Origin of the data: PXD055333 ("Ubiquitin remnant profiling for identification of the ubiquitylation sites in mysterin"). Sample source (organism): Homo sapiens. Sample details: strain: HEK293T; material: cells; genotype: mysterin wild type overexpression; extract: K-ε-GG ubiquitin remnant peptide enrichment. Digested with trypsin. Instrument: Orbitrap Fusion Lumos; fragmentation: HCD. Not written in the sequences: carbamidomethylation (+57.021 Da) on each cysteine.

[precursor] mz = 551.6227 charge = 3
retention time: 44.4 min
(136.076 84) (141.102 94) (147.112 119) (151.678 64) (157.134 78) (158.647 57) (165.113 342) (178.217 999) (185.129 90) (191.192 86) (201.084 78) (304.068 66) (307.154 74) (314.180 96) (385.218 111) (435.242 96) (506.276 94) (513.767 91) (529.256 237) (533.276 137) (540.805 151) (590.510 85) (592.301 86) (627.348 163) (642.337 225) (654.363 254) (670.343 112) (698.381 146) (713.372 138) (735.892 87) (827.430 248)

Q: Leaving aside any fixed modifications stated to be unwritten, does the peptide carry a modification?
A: The answer is yes: a diglycine remnant of ubiquitin on K1.

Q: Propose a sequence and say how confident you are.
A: K(gg)AALEAQNALHNMK
Match confidence: very high, 99%

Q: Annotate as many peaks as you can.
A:
mz,ion
827.430,y7
529.256,y4
642.337,y5
627.348,b5
698.381,b6
713.372,y6
147.112,y1
670.343,y12++
385.218,b3
314.180,b2
513.767,y9++

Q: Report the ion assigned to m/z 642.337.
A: At m/z 642.337 the ion is y5, which denotes the last 5 residues (LHNMK), charge 1+.

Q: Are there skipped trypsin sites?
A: No.

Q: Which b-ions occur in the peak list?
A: b2, b3, b5 and b6.

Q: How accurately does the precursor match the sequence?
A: Error -0.1 ppm vs. calculated m/z 551.6228.